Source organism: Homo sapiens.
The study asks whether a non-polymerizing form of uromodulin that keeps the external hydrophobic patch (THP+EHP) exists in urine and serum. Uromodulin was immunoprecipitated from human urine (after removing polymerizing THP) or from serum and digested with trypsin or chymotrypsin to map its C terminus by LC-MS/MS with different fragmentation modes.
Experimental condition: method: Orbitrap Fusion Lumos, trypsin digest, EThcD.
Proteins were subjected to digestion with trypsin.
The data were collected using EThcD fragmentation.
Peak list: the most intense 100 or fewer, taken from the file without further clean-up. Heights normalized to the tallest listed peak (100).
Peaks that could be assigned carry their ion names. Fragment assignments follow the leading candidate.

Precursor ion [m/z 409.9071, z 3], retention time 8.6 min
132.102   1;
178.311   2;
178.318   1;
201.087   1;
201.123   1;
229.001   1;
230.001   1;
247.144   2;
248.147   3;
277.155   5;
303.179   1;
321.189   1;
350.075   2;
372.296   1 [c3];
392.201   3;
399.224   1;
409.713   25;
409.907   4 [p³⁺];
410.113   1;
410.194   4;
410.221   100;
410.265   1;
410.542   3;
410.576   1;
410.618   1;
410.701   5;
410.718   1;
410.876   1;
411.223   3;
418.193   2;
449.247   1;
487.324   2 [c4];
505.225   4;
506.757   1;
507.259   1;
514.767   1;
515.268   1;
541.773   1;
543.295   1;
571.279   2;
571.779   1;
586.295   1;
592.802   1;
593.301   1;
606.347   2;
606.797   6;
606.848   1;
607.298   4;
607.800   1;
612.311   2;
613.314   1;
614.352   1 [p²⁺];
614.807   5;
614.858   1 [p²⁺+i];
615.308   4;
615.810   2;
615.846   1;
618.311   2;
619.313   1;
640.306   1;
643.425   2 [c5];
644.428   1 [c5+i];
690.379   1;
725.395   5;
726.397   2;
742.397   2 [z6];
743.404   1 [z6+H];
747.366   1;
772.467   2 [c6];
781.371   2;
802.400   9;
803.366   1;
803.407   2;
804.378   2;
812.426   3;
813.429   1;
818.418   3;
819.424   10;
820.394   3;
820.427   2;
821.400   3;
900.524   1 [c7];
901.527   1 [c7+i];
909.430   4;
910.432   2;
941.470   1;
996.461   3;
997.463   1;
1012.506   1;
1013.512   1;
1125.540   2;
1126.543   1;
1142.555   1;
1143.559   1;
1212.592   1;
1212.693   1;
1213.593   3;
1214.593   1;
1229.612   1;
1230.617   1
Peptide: KLLDREQTPK, 90%
Molecular formula: C53H94N16O17; Precursor error: +1.0 ppm; Bond coverage: 5 of 9; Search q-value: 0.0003; Protein: Protocadherin alpha-12 (PCDHA12, Q9UN75); Species: Homo sapiens